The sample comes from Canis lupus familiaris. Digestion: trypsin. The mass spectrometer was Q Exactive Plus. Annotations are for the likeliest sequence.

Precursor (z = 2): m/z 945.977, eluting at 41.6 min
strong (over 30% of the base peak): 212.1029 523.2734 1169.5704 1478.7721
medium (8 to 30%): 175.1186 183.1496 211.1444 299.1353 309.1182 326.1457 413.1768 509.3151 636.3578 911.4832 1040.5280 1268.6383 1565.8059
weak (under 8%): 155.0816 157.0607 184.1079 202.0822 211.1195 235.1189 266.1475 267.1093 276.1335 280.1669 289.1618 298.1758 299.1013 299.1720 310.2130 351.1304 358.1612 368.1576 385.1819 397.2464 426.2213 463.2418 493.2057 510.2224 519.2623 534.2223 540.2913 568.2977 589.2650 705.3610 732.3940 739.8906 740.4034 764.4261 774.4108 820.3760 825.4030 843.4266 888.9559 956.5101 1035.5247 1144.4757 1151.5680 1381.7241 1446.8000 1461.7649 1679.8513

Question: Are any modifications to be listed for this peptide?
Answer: No.

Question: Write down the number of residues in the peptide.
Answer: Residue count: 16.

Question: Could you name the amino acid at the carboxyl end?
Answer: R, that is, arginine.

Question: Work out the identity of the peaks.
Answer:
175.1186,y1 +R
289.1618,y2 +N
426.2213,y3 +H
523.2734,y4 +P
636.3578,y5 +I
911.4832,y7 +FQ
1040.5280,y8 +E
1169.5704,y9 +E
1268.6383,y10 +V
1381.7241,y11 +I
1478.7721,y12 +P
739.8906,y12²⁺
1565.8059,y13 +S
1679.8513,y14 +N
888.9559,y15²⁺ +P
212.1029,b2 +NP
326.1457,b3 +N
413.1768,b4 +S
1151.5680,y9-H2O
309.1182,b3-NH3
493.2057,b5-NH3
705.3610,b7-NH3
184.1079,a2
385.1819,a4
183.1496,internal-PI-CO
202.0822,internal-NS
211.1444,internal-PI
235.1189,internal-PH
276.1335,internal-FQ
280.1669,internal-SPI-H2O
298.1758,internal-SPI
299.1353,internal-PNS
310.2130,internal-PIV
358.1612,internal-VEE
397.2464,internal-SPIV
534.2223,internal-EEFQ
568.2977,internal-PIVEE

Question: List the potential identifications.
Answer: NPNSPIVEEFQIPHNR, probability 0.99

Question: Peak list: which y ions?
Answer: y1, y2, y3, y4, y5, y7, y8, y9, y10, y11, y12, y13, y14 and y15.

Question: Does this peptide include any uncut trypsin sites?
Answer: Missed cleavages: none.

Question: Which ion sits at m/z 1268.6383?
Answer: m/z 1268.6383, ion y10, the last 10 residues (VEEFQIPHNR), charge 1+.

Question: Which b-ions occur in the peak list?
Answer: b2, b3 and b4.